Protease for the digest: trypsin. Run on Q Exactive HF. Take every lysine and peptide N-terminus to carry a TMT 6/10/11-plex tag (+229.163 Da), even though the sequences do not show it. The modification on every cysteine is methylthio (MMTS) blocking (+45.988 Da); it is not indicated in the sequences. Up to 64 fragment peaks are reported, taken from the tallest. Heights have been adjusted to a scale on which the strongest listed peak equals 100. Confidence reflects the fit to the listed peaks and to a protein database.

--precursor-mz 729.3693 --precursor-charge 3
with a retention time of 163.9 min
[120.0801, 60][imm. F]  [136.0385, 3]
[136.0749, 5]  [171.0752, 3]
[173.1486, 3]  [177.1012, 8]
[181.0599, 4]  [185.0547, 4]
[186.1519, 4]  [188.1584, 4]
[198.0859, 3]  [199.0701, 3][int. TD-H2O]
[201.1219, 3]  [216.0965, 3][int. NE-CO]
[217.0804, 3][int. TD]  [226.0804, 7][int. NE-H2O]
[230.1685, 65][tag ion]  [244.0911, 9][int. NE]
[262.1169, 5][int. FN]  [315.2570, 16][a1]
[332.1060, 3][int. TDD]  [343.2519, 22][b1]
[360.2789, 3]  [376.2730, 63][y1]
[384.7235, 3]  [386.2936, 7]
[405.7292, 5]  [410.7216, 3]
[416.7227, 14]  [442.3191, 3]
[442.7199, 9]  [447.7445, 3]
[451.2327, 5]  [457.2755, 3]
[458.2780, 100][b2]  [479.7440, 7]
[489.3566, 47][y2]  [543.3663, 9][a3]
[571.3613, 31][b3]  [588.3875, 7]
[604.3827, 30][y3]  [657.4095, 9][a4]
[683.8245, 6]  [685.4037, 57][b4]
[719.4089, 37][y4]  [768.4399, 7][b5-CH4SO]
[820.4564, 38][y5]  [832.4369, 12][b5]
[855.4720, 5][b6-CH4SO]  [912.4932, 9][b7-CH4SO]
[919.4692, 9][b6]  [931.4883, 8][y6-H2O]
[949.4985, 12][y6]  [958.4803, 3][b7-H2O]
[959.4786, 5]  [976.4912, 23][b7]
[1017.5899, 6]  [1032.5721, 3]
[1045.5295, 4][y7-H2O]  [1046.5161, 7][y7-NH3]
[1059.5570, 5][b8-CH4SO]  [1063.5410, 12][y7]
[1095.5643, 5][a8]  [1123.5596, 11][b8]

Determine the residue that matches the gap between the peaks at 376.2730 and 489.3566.
The spacing of 113.0836 matches leucine or isoleucine (L/I), whose residue mass is 113.0841.

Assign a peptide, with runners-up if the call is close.
IDINM(ox)SGFNETDDLK [almost certain]

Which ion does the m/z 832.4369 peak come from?
Ion b5 is the peak at m/z 832.4369: the first 5 residues (IDINM), charge 1+.

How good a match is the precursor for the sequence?
Since the calculated m/z is 729.3732, the error works out to -5.4 ppm.